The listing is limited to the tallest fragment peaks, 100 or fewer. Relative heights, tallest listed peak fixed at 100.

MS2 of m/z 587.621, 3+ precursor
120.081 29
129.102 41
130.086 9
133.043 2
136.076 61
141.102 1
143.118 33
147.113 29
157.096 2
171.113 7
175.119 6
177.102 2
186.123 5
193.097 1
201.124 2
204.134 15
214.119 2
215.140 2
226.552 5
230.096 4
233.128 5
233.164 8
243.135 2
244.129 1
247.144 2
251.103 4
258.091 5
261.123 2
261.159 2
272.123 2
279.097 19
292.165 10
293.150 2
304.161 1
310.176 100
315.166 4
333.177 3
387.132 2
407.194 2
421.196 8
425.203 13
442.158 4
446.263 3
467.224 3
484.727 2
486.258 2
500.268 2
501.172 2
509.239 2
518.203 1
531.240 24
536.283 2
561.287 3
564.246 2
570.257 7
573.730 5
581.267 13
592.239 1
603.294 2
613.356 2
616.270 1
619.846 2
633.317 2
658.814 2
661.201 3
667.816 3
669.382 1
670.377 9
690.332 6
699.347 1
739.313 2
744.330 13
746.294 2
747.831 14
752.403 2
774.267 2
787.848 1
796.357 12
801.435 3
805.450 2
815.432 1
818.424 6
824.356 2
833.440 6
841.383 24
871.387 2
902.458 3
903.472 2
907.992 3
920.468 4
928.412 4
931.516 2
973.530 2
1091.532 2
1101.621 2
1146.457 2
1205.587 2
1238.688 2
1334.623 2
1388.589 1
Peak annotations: 136.076 is Imm-Y, 841.383 is y6, 744.330 is y5, 581.267 is y4, 670.377 is b6, 421.196 is y6^2, 833.440 is b7, 175.119 is y1, 928.412 is y7, 920.468 is b8, 467.224 is y3, 902.458 is b8-H2O, 824.356 is y6-NH3, 613.356 is b5, 500.268 is b4, 564.246 is y4-NH3, 304.161 is y2, 815.432 is b7-H2O
Putative peptide: KLEELGYSPYNYER
Confidence: near certain, 99%
PTMs: none
Formula: C80H117N19O26
Calculated monoisotopic mass: 1759.8417 Da
Measured neutral mass: 1759.841 Da
Likely interfering peptide: GLPC[Carbamidomethyl]ENC[Carbamidomethyl]LKEDIEGK, 3+, precursor 587.94. Ions: 147.113 is y1, 171.113 is b2, 204.134 is y2, 333.177 is y3, 446.263 is y4, 561.287 is y5, 690.332 is y6, 818.424 is y7, 1091.532 is y9, 1205.587 is y10, 1334.623 is y11

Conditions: Sample species: Fervidobacterium pennivorans DSM 9078. Sample conditions: strain: DSM 9078; genome: CP003260. The peptides come from proteins digested with trypsin. Instrument used: Orbitrap Exploris 480.